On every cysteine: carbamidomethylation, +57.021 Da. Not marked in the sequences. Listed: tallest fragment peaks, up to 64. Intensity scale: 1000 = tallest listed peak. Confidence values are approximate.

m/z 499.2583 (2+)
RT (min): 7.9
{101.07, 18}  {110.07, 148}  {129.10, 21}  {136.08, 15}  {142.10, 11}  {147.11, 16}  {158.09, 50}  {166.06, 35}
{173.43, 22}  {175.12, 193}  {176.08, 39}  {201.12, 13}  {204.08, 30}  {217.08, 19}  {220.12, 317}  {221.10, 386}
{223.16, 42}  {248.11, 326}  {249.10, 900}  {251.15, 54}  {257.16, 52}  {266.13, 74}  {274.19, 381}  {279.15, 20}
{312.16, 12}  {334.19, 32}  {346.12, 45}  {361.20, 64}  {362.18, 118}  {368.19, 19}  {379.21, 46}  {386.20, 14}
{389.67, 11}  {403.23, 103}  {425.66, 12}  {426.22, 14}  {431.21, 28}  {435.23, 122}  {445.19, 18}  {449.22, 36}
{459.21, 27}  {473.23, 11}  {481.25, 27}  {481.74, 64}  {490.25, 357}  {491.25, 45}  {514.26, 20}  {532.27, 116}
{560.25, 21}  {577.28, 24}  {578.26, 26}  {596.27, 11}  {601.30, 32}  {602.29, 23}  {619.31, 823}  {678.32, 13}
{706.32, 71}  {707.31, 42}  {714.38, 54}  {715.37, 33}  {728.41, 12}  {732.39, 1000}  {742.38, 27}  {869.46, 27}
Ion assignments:
a1	101.07
immonium H	110.07
y1-NH3	158.09
y1	175.12
internal-LS	201.12
internal-SE	217.08
internal-HL-CO	223.16
b2-H2O	248.11
b2-NH3	249.10
internal-HL	251.15
y2-NH3	257.16
b2	266.13
y2	274.19
internal-SEE	346.12
b3-H2O	361.20
b3-NH3	362.18
b3	379.21
y3-NH3	386.20
y3	403.23
y7-H2O++	426.22
y7++	435.23
internal-SEEV	445.19
b4-NH3	449.22
internal-LSEE	459.21
parent-H2O++	490.25
y4-H2O	514.26
y4	532.27
b5-H2O	577.28
b5-NH3	578.26
y5-H2O	601.30
y5-NH3	602.29
y5	619.31
b6-H2O	706.32
y6-H2O	714.38
y6	732.39
y7	869.46
Best match: QHLSEEVR, probability 0.99
Modifications: none | Molecular formula: C41H68N14O15 | Theoretical neutral mass: 996.4989 Da | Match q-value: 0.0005 | Termini: one end was not made by the enzyme | Order not fixed by the main ion series: none

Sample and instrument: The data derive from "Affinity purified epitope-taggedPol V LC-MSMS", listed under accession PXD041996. Organism(s): Arabidopsis thaliana. Experimental condition: strain: T87 cell line; material: cultured cells; genotype: stably expressing 3xFLAG-10xHis-NRPE1 and GFP; extract: anti-FLAG affinity purified Pol V complex; medium: JPL3 medium. enzyme=trypsin. Mass spectrometer: Q Exactive. Fragmentation method: HCD.